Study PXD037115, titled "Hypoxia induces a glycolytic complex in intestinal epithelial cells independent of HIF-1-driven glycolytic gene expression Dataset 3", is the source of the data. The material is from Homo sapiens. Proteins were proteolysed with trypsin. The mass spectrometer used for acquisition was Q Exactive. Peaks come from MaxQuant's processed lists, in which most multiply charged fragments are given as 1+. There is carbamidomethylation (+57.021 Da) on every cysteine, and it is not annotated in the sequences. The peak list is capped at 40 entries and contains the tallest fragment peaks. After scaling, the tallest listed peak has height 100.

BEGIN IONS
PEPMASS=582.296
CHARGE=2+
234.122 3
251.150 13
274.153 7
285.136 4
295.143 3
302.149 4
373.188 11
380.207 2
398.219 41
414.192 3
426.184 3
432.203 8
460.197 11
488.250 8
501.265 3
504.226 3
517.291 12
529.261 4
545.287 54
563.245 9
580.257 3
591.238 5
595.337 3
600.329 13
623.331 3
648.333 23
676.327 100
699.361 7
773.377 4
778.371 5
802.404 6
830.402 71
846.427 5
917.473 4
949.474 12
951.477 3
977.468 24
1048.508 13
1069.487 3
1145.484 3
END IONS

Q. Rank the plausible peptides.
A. LHFFMPGFAP
Est. probability: 0.99
Not ruled out: none close

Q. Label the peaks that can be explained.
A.
* 676.327 = b5
* 830.402 = b7
* 545.287 = b4
* 398.219 = b3
* 977.468 = b8
* 648.333 = a5
* 251.150 = b2
* 1048.508 = b9
* 949.474 = a8
* 517.291 = a4
* 373.188 = y4-H2O
* 563.245 = internal HFFM
* 488.250 = y5
* 432.203 = internal HFF
* 802.404 = a7
* 773.377 = b6
* 302.149 = internal PGF
* 285.136 = internal HF
* 295.143 = internal FF
* 426.184 = internal FFM
* 380.207 = b3-H2O

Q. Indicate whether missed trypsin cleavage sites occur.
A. None.

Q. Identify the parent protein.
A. Tubulin beta-3 chain (TUBB3, Q13509), residues 263 to 272 (other genes whose proteins hold it: 9).

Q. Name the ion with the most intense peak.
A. m/z 676.327 is labelled b5, which refers to the first 5 residues (LHFFM), charge 1+.

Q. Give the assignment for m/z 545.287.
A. m/z 545.287, ion b4, the first 4 residues (LHFF), charge 1+.